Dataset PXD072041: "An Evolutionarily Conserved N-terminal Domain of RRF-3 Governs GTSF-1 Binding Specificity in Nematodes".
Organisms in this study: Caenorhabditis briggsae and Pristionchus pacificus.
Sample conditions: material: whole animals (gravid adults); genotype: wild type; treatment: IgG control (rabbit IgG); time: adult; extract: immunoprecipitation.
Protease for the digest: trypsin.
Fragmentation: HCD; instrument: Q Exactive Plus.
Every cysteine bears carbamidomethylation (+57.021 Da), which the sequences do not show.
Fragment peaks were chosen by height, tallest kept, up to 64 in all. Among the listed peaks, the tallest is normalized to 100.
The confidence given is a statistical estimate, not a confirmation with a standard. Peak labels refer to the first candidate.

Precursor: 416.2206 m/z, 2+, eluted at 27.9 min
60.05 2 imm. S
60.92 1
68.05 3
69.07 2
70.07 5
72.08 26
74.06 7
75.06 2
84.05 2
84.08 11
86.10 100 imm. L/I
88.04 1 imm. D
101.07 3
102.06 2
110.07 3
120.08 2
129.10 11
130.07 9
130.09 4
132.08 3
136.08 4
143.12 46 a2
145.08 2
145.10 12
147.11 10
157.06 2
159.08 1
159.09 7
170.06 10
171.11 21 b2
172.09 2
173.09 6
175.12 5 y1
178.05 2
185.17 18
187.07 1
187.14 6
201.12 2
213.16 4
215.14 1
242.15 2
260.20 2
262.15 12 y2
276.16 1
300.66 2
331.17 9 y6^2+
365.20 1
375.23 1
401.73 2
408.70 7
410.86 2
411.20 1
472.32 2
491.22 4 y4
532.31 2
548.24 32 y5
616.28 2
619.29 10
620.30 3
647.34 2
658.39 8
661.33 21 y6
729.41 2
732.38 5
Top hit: GIIGNDSR
Match confidence: good, 95%
Could also be: -
Mods: none; Chemical formula: C33H58N12O13; Calculated mass: 830.4246 Da; Precursor error: +2.4 ppm; Matched intensity: 51%; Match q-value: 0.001; Protein match: Clu-1 (WBGene00090492, A0A2A6BQ33); Position in protein: 585-592; Organism: Pristionchus pacificus; Residues whose order the peaks leave open: G1-I2, N5-D6